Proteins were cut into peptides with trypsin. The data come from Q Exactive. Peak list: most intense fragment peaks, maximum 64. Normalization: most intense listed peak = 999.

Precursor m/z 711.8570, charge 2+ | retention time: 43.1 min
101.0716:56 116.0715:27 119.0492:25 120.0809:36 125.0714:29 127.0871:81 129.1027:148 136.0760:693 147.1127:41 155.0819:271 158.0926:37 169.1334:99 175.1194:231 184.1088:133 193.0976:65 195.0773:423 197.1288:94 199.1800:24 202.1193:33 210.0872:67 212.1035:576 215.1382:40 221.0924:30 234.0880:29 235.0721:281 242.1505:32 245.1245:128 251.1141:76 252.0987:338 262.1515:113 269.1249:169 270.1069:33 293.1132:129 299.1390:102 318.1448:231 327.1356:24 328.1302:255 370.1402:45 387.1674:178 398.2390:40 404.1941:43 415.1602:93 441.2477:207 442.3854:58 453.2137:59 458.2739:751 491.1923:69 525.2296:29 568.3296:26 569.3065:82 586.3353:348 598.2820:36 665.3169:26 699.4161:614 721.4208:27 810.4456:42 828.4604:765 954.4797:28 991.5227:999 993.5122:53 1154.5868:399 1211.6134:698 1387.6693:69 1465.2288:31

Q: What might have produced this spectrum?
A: NPGYYELQPVSR (prob. 0.99)

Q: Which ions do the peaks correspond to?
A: 175.12 [y(1)], 262.15 [y(2)], 458.27 [y(4)], 586.34 [y(5)], 699.42 [y(6)], 828.46 [y(7)], 991.52 [y(8)], 1154.59 [y(9)], 1211.61 [y(10)], 212.10 [b(2)], 269.12 [b(3)], 158.09 [y(1)-NH3], 245.12 [y(2)-NH3], 441.25 [y(4)-NH3], 569.31 [y(5)-NH3], 810.45 [y(7)-H2O], 195.08 [b(2)-NH3], 251.11 [b(3)-H2O], 252.10 [b(3)-NH3], 415.16 [b(4)-NH3], 184.11 [a(2)], 127.09 [int(PG-CO)], 155.08 [int(PG)], 169.13 [int(PV-CO)], 193.10 [int(GY-CO)], 197.13 [int(PV)], 221.09 [int(GY)], 242.15 [int(LQ)], 293.11 [int(YE)], 299.14 [int(YY-CO)], 318.14 [int(PGY)], 327.14 [int(YY)], 101.07 [imm Q], 136.08 [imm Y]